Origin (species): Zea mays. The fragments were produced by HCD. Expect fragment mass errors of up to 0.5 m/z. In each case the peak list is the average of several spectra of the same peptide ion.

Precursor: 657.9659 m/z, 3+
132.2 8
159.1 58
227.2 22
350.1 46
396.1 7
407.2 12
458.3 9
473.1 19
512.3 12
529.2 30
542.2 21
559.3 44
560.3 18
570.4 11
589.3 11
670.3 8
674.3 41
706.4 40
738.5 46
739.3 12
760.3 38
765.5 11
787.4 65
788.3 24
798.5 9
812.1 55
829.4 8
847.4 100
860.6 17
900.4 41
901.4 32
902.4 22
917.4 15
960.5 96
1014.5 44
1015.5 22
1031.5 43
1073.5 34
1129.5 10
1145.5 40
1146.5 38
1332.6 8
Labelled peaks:
787.4: y6
159.1: W immonium
812.1: y13++
350.1: b3
738.5: y12++
559.3: y4
1031.5: y8
674.3: y5
1145.5: y9
788.3: y6 isotope
542.2: y4-NH3
560.3: y4 isotope
Possible identities:
  SFDFGSWNDELDQQKR, probability 99%
Explained intensity: 40%
Bonds covered: 7 of 15
Source protein: Acetolactate synthase 1, chloroplastic (ALS1, Q41768)
Protein positions: 402-417
Protein's organism: Zea mays